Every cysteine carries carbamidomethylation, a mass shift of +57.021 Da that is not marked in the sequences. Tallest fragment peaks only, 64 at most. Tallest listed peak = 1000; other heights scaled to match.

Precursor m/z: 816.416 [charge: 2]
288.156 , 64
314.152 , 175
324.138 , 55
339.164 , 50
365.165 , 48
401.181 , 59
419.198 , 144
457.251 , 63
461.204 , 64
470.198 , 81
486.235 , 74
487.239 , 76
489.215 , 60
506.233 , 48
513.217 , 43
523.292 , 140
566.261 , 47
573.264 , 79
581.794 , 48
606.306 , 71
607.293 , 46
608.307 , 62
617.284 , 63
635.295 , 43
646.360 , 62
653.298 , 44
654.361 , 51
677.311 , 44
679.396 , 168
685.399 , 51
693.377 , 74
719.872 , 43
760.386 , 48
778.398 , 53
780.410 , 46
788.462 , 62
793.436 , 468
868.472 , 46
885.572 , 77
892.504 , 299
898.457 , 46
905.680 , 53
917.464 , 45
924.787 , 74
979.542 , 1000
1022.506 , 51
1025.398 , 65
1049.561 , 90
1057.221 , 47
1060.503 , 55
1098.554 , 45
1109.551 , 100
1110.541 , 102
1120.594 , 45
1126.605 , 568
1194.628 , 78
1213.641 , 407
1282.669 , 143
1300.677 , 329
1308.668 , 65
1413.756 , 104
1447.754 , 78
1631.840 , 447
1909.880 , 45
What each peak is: y4 523.292; y5 679.396; y6 793.436; y7 892.504; y8 979.542; y9 1126.605; y10 1213.641; y11 1300.677; y12 1413.756; b4 419.198; b5 506.233; b6 653.298; b10 1109.551; y11-H2O 1282.669; b3-H2O 314.152; b4-H2O 401.181; b6-H2O 635.295; precursor 1631.840; internal-SLS 288.156; internal-SVNR 457.251
Peptide: MSLSSFSVNRPFLF
Estimated confidence: secure
Modified residues: none; Monoisotopic mass: 1630.8177 Da; Bonds covered: 9 of 13; Species: Homo sapiens; Order taken from the database: M1-S2, P11-F14

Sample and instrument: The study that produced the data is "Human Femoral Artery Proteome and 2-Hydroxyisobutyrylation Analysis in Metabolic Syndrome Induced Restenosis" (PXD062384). Source organism: Homo sapiens. Proteolytic enzyme: trypsin. The mass spectrometer used for acquisition was timsTOF Pro. The software merged each recognised isotope cluster into one peak at charge 1.